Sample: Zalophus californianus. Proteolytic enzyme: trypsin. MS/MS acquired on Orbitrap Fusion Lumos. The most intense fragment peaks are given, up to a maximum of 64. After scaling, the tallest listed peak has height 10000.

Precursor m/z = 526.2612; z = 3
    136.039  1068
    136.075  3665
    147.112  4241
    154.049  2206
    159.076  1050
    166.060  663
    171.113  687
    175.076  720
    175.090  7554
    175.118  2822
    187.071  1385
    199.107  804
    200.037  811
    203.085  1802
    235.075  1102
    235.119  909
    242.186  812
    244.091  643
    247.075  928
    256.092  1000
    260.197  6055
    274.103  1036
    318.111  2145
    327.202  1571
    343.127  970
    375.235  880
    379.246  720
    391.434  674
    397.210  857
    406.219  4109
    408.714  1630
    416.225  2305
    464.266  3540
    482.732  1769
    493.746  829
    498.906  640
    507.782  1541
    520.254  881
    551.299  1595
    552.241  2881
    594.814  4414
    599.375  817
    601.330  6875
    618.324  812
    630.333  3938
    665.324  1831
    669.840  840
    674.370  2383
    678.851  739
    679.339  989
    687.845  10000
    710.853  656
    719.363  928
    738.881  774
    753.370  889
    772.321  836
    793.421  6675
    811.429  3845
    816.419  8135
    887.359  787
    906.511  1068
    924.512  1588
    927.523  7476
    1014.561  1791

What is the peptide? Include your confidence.
AMDASSSPTKPETVR (confidence 0.99)

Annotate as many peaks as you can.
159.076 = internal AS, 171.113 = internal PT-CO, 175.090 = a(2), 175.118 = y(1), 187.071 = internal DA, 199.107 = internal PT, 203.085 = b(2), 247.075 = internal MD, 256.092 = internal DAS-H2O, 274.103 = internal DAS, 318.111 = b(3), 327.202 = internal PTK, 375.235 = y(3), 464.266 = y(8)(2+), 507.782 = y(9)(2+), 520.254 = prec-H2O(3+), 551.299 = y(10)(2+), 594.814 = y(11)(2+), 601.330 = y(5), 630.333 = y(12)(2+), 679.339 = y(13)-NH3(2+), 687.845 = y(13)(2+), 753.370 = y(14)(2+), 927.523 = y(8), 1014.561 = y(9)

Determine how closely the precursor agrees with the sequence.
Referenced to the computed m/z of 526.2594, the error is +3.5 ppm.

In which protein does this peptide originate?
Microtubule-actin cross-linking factor 1 isoform X12 (MACF1, A0A6J2FCI8), residues 4481 to 4495.

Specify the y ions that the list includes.
y1, y3, y5, y8, y9, y10, y11, y12, y13 and y14.

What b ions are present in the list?
b2 and b3.